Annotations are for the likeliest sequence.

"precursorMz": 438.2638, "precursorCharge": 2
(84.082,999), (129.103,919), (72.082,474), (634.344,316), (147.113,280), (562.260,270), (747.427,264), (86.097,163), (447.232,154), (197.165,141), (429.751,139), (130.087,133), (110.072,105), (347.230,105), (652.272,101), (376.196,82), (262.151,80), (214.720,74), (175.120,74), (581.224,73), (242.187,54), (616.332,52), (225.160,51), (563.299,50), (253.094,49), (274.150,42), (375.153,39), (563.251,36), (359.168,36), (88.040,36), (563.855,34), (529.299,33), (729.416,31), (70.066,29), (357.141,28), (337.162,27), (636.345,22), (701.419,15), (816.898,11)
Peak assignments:
| m/z | ion |
|---|---|
| 147.113 | y1 |
| 347.230 | y3 |
| 634.344 | y6 |
| 747.427 | y7 |
| 242.187 | b2 |
| 529.299 | b5 |
| 616.332 | b6 |
| 729.416 | b7 |
| 129.103 | y1-H2O |
| 130.087 | y1-NH3 |
| 225.160 | b2-NH3 |
| 701.419 | a7 |
| 429.751 | prec-NH3(2+) |
| 375.153 | int ATDS |
| 84.082 | K-NH3 immonium |
| 86.097 | L/I immonium |
| 88.040 | D immonium |
Proposed peptide: KLATDSLK - firm, 99%
PTMs: none | Elemental formula: C38H70N10O13 | Calculated mass: 874.5124 Da | Matched intensity: 65% | Backbone bonds with an ion: 5 of 7 | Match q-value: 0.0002 | Species: Plasmodium falciparum | Order not fixed by the main ion series: A3-D5

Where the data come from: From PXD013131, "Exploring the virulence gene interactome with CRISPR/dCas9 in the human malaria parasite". The sample originates from Plasmodium falciparum 3D7. Recorded for this sample: strain: 3D7. The protein sample was treated with trypsin for digestion. The measurements used Q Exactive HF-X as the mass spectrometer and HCD for fragmentation.